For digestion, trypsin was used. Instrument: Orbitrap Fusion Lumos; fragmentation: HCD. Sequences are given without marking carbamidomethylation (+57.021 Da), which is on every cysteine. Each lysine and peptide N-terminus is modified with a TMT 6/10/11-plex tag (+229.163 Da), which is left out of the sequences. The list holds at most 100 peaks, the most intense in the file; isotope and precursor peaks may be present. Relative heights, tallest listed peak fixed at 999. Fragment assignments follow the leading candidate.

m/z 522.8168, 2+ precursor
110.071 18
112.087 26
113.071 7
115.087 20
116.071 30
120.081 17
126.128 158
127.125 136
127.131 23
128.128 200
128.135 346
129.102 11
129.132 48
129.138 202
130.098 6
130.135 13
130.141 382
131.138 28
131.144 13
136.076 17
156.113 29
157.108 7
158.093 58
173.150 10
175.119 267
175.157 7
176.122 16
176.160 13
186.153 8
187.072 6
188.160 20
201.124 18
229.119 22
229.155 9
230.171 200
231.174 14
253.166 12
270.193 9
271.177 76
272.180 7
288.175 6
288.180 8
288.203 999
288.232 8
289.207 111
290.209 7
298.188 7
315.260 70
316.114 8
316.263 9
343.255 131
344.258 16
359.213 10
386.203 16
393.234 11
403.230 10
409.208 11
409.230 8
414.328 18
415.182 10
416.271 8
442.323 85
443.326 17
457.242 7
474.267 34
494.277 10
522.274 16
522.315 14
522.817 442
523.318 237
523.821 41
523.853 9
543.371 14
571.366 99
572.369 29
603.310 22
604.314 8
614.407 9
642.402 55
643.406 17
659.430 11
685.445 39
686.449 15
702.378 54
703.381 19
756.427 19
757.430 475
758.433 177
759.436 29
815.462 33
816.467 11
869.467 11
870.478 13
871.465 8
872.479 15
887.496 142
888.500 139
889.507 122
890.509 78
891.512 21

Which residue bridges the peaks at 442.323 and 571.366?
That is a gap of 129.043, so it matches glutamate (E) (residue mass 129.043).

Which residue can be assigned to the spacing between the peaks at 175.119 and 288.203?
The residue mass of leucine or isoleucine (L/I) is 113.084, which matches the gap of 113.084.

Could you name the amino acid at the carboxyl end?
Arginine, i.e. R.

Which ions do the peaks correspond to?
112.087 [imm R-17]; 126.128 [reporter]; 127.125 [reporter]; 127.131 [reporter]; 128.128 [reporter]; 128.135 [reporter]; 129.132 [reporter]; 129.138 [reporter]; 130.135 [reporter]; 130.141 [reporter]; 131.138 [reporter]; 131.144 [reporter]; 157.108 [y1-18]; 158.093 [y1-17]; 175.119 [y1]; 176.122 [y1 iso1]; 187.072 [internal AD]; 201.124 [internal VE-28]; 229.119 [internal VE]; 230.171 [tag ion]; 231.174 [tag ion iso1]; 270.193 [y2-18]; 271.177 [y2-17]; 272.180 [y2-17 iso1]; 288.203 [y2]; 289.207 [y2 iso1]; 290.209 [y2 iso2]; 315.260 [a1]; 316.114 [internal EAD]; 316.263 [a1 iso1]; 343.255 [b1]; 344.258 [b1 iso1]; 386.203 [y3-17]; 403.230 [y3]; 414.328 [a2]; 415.182 [internal VEAD]; 442.323 [b2]; 443.326 [b2 iso1]; 457.242 [y4-17]; 474.267 [y4]; 522.817 [precursor^2]; 523.318 [precursor^2 iso1]; 523.821 [precursor^2 iso2]; 543.371 [a3]; 571.366 [b3]; 572.369 [b3 iso1]; 603.310 [y5]; 604.314 [y5 iso1]; 614.407 [a4]; 642.402 [b4]; 643.406 [b4 iso1]; 702.378 [y6]; 703.381 [y6 iso1]; 757.430 [b5]; 758.433 [b5 iso1]; 759.436 [b5 iso2]

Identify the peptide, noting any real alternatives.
{"LVEADLR": "confident, 99%"}

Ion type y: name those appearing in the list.
y1, y2, y3, y4, y5 and y6.

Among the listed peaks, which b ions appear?
b1, b2, b3, b4 and b5.